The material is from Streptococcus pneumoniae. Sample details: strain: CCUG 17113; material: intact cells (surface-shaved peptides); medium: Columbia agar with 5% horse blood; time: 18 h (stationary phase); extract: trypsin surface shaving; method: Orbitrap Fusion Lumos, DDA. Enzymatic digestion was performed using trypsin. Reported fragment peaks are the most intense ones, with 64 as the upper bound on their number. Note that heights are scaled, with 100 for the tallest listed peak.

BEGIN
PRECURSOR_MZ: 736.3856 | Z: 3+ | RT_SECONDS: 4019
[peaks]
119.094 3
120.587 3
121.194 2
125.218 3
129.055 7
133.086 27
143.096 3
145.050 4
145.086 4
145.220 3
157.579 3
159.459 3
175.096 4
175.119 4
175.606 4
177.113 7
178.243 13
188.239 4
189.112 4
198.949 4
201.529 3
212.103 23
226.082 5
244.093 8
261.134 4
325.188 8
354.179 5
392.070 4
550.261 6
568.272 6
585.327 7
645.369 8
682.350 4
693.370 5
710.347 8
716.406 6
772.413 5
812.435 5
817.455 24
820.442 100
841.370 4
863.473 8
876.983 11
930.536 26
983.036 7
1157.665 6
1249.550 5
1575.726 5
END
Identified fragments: 175.119 [y1 +R] | 645.369 [y6] | 716.406 [y7 +A] | 817.455 [y8 +T] | 930.536 [y9 +I] | 1157.665 [y11 +NI] | 820.442 [y16^2+] | 876.983 [y17^2+ +L] | 693.370 [y20^3+ +NPN] | 244.093 [b2 +EN] | 568.272 [b5 +PNL] | 226.082 [b2-H2O] | 550.261 [b5-H2O] | 212.103 [internal NP] | 325.188 [internal PNL] | 354.179 [internal PAGQ]
Proposed peptide: ENPNLPAGQENIITAGVKGER
Confidence: strong, 90%
Modifications: none; Matched intensity: 59%; Cleavages seen: 10 of 20; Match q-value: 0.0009; From protein: Beta-N-acetylhexosaminidase (strH, P49610); Protein positions: 1081-1101; Taxon: Streptococcus pneumoniae; Precursor neutral mass: 2206.135 Da